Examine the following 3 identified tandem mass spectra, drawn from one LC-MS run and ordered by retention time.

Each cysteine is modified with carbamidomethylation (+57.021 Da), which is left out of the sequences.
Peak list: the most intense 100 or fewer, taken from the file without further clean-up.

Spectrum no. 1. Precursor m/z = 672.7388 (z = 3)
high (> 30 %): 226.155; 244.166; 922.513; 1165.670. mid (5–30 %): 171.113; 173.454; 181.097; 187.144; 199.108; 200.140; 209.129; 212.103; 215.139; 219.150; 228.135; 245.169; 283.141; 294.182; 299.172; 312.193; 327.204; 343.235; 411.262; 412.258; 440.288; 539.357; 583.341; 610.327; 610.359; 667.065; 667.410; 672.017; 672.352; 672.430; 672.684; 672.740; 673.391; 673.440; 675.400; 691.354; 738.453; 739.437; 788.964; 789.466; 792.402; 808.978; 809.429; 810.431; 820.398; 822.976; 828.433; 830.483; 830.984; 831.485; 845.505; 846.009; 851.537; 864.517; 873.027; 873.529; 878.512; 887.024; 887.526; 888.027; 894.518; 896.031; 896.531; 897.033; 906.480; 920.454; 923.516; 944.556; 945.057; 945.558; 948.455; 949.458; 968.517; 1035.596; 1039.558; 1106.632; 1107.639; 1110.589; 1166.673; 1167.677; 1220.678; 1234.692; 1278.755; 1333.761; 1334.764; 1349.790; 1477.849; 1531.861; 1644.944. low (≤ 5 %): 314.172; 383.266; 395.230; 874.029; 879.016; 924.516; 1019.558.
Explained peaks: {"244.166": "y2 +PK", "1165.670": "y10", "583.341": "y10(2+)", "1278.755": "y11 +I", "1349.790": "y12 +A", "675.400": "y12(2+)", "1477.849": "y13 +Q", "739.437": "y13(2+)", "788.964": "y14(2+) +V", "845.505": "y15(2+) +I", "896.031": "y16(2+) +T", "944.556": "y17(2+) +P", "226.155": "b2 +KP", "327.204": "b3 +T", "440.288": "b4 +I", "539.357": "b5 +V", "667.410": "b6 +Q", "738.453": "b7 +A", "851.537": "b8 +I", "830.483": "b15(2+)", "887.024": "b16(2+) +I", "209.129": "b2-NH3", "878.512": "b16-NH3(2+)", "672.740": "prec(3+)", "171.113": "int. PT-CO", "181.097": "int. PT-H2O", "187.144": "int. TI-CO", "199.108": "int. PT", "200.140": "int. VQ-CO", "212.103": "int. PN", "215.139": "int. TI", "228.135": "int. VQ", "294.182": "int. PTI-H2O", "299.172": "int. VQA", "312.193": "int. PTI", "411.262": "int. PTIV", "412.258": "int. IVQA", "610.359": "int. PTIVQA", "245.169": "y2 13C", "789.466": "y14(2+) 13C", "830.984": "b15(2+) 13C", "831.485": "b15(2+) 13C2", "846.009": "y15(2+) 13C", "879.016": "b16-NH3(2+) 13C", "887.526": "b16(2+) 13C", "888.027": "b16(2+) 13C2", "896.531": "y16(2+) 13C", "897.033": "y16(2+) 13C2", "945.057": "y17(2+) 13C", "945.558": "y17(2+) 13C2", "1166.673": "y10 13C", "1167.677": "y10 13C2"}
Proposed peptide: KPTIVQAIPNRKPSEIPK
Confidence: 0.99
Elemental formula: C91H158N26O25
Backbone bonds with an ion: 10 of 17
Organism: Fusobacterium nucleatum
Observed mass: 2015.195 Da

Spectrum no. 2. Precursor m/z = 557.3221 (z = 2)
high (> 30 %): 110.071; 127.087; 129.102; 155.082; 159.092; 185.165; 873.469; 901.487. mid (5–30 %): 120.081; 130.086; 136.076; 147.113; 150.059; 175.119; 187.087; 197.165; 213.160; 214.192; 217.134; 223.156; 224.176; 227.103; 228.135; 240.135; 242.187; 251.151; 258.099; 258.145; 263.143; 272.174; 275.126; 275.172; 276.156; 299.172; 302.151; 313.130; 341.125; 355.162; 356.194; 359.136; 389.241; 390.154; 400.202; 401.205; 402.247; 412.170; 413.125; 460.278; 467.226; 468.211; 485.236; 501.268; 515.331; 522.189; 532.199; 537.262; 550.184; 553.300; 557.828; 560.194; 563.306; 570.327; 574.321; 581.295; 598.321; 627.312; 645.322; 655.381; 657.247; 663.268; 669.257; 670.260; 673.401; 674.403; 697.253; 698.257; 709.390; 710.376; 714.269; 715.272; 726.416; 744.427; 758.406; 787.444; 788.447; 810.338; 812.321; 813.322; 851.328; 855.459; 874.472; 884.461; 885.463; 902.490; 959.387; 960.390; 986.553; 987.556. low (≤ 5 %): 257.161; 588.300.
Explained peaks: {"175.119": "y1 +R", "402.247": "y3 +NL", "515.331": "y4 +I", "673.401": "y6 +GT", "787.444": "y7 +N", "901.487": "y8 +N", "213.160": "b2 +VI", "884.461": "y8-NH3", "185.165": "a2", "674.403": "y6 13C", "788.447": "y7 13C", "885.463": "y8-NH3 13C", "902.490": "y8 13C"}
Proposed peptide: VINNGTINLR
Confidence: 0.90
Elemental formula: C47H84N16O15
Backbone bonds with an ion: 6 of 9
Organism: Fusobacterium nucleatum
Observed mass: 1112.630 Da
Likely also present: KIEGLNALEK (2+), giving y1 147.113, b2 242.187, y2 276.156, y3 389.241, y4 460.278, y5 574.321, b6 655.381, b7 726.416, y7 744.427, y8 873.469, y9 986.553

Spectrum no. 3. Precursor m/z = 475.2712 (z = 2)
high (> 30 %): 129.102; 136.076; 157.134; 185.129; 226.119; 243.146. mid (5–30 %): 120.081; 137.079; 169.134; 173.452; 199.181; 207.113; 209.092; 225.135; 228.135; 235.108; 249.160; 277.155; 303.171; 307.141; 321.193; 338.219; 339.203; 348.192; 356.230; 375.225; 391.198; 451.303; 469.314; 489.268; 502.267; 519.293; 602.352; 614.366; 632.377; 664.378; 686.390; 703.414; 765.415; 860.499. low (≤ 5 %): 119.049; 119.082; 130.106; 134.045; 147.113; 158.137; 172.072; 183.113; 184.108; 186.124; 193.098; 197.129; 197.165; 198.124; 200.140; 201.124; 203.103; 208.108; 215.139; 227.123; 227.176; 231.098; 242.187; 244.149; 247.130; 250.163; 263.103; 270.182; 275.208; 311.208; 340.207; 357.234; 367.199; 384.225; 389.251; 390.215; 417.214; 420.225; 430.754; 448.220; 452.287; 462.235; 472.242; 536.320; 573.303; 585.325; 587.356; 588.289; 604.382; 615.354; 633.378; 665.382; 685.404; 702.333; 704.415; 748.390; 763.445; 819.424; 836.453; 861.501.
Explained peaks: {"134.045": "y1 +D", "247.130": "y2 +L", "375.225": "y3 +K", "489.268": "y4 +N", "602.352": "y5 +L", "765.415": "y6 +Y", "836.453": "y7 +A", "185.129": "b2 +IA", "348.192": "b3 +Y", "703.414": "b6 +LNK", "472.242": "y4-NH3", "585.325": "y5-NH3", "748.390": "y6-NH3", "819.424": "y7-NH3", "685.404": "b6-H2O", "686.390": "b6-NH3", "157.134": "a2", "356.230": "int. LNK", "391.198": "int. YLN", "462.235": "int. AYLN", "469.314": "int. LNKL", "519.293": "int. YLNK", "136.076": "Imm-Y", "137.079": "Imm-Y 13C", "158.137": "a2 13C", "357.234": "int. LNK 13C", "704.415": "b6 13C"}
Proposed peptide: IAYLNKLD
Confidence: 0.99
Elemental formula: C44H72N10O13
Backbone bonds with an ion: 7 of 7
Organism: Fusobacterium nucleatum
Observed mass: 948.528 Da
Likely also present: IIGGGYPVGAFGGKK (3+), giving y1 147.113, b2 227.176, y2 275.208, y4 389.251, y5 536.320, y7 664.378, y8 763.445, y9 860.499

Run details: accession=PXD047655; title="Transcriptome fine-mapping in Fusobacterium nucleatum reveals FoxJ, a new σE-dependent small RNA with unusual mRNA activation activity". Material from Fusobacterium nucleatum subsp. nucleatum ATCC 23726 was analysed. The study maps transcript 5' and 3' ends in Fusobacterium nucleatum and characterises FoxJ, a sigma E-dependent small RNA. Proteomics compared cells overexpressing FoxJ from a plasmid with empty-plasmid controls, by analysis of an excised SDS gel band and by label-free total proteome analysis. Sample conditions: strain: ATCC 23726; material: cells; genome: NZ_CP028109.1. Proteins were proteolysed with trypsin. Fragmentation by HCD; spectra measured on Orbitrap Fusion.